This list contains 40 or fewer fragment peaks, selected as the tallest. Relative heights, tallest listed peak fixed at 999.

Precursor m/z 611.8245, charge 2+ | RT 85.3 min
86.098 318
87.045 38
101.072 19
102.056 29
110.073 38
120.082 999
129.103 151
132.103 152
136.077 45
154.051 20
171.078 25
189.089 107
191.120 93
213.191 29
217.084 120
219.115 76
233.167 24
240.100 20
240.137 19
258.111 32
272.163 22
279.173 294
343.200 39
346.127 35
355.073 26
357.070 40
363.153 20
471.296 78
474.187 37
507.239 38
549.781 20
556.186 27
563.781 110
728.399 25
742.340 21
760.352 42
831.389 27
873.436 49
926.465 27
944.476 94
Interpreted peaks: 132.103: y1 | 279.173: y2 | 217.084: b2 | 346.127: b3 | 474.187: b4 | 760.352: b7 | 873.436: b8 | 944.476: b9 | 742.340: b7-18 | 926.465: b9-18 | 189.089: a2 | 191.120: int(AF-28) | 219.115: int(AF) | 240.100: int(EQ-18) | 258.111: int(EQ) | 272.163: int(SAL) | 343.200: int(SALA) | 86.098: immonium L/I | 101.072: immonium Q | 102.056: immonium E | 120.082: immonium F
Top hit: SEEQKSALAFL
Confidence in the match: 99%
Close rivals: -
Modifications: none
Molecular formula: C54H87N13O19
Calculated monoisotopic mass: 1221.6241 Da
Explained intensity: 77%
Bond coverage: 7 of 10
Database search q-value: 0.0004
Organism: Homo sapiens
Precursor neutral mass: 1221.634 Da
Order taken from the database: S1-E2, K5-A7

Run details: The sample derives from Homo sapiens. The sample: strain: HAP1; material: cultured cells; extract: HLA class I immunopeptides (W6/32 immunoprecipitation). Protease digestion: not performed. Fragmentation by HCD; spectra measured on Q Exactive HF.